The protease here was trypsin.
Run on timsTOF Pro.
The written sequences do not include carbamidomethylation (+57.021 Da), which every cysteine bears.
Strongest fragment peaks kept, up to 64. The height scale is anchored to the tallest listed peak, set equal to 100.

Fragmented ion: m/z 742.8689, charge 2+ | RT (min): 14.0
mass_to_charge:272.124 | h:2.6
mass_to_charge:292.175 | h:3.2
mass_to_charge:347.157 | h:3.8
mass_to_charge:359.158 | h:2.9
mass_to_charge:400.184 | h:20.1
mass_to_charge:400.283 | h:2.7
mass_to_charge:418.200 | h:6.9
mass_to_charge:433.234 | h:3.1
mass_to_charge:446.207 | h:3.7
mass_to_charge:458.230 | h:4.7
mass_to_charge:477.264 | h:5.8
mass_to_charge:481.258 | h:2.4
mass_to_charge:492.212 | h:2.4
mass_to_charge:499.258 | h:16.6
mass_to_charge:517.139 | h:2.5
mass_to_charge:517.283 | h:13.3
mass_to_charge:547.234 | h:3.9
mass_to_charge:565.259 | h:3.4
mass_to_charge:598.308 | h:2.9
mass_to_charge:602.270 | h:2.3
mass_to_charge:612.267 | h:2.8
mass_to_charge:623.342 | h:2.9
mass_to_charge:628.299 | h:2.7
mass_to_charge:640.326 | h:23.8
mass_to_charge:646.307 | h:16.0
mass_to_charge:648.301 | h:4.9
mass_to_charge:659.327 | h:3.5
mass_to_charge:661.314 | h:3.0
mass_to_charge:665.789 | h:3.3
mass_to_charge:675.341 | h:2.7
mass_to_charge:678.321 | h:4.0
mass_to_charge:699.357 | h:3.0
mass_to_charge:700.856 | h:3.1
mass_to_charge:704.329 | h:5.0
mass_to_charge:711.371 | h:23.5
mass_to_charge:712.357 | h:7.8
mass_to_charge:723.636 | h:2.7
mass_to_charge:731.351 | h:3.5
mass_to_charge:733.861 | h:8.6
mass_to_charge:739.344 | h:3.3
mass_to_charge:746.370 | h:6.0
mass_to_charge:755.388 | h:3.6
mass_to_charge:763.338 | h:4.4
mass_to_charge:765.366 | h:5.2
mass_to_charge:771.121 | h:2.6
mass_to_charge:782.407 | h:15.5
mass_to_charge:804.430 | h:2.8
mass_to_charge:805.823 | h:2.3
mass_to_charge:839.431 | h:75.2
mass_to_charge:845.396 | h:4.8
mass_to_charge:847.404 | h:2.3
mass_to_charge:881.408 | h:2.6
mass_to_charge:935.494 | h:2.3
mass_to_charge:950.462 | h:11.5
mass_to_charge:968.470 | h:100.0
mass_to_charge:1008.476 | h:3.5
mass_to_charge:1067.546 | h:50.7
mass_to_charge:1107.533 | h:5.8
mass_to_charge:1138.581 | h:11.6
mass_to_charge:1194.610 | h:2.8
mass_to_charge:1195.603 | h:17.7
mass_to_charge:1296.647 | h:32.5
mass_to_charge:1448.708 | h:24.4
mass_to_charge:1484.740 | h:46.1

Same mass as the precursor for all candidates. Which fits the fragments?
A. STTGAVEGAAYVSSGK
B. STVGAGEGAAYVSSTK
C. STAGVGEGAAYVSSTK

A - STTGAVEGAAYVSSGK. Ion matches (b and y): 18 for A, 4 for B and 4 for C.

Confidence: 99%
Labelled peaks:
272.124,b3-H2O
347.157,b4
400.184,b5-H2O
418.200,b5
477.264,y5
499.258,b6-H2O
598.308,y13^2
628.299,b7-H2O
640.326,y6
646.307,b7
699.357,y15^2
711.371,y7
733.861,prec-H2O^2
765.366,y8-NH3
782.407,y8
839.431,y9
845.396,b10
950.462,y10-H2O
968.470,y10
1008.476,b11
1067.546,y11
1107.533,b12
1138.581,y12
1195.603,y13
1296.647,y14